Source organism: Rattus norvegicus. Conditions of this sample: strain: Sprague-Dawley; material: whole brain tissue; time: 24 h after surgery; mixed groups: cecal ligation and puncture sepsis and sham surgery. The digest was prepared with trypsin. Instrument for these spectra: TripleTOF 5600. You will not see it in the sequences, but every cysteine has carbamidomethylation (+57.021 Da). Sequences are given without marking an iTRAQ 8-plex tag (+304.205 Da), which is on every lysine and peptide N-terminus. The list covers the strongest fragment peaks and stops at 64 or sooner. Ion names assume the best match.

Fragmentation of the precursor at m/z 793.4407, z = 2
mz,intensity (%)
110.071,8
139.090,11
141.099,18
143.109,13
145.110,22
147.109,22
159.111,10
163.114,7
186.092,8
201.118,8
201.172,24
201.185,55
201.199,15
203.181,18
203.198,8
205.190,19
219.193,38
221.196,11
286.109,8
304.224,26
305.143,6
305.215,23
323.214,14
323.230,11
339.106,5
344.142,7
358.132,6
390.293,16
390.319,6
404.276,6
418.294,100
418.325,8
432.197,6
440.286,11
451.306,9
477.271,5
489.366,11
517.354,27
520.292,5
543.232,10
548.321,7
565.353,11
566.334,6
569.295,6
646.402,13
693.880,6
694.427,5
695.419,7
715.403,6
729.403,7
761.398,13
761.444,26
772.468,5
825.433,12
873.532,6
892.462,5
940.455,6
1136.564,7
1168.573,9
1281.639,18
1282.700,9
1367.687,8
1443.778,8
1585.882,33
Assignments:
y1+ +K 451.306
y2+ +N 565.353
y4+ +ME 825.433
y5+ +D 940.455
y7+ +VE 1168.573
b1+ +L 418.294
b2+ +V 517.354
b3+ +E 646.402
b5+ +DM 892.462
y2-NH3+ 548.321
a1+ 390.293
a2+ 489.366
VED internal 344.142
Best candidate: LVEDMENK
Assignment confidence: 0.99
Modified residues: only the fixed ones; Calculated monoisotopic mass: 1584.8643 Da; Explained intensity: 27%; Bonds covered: 7 of 7; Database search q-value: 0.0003; Species: Rattus norvegicus; Measured neutral mass: 1584.867 Da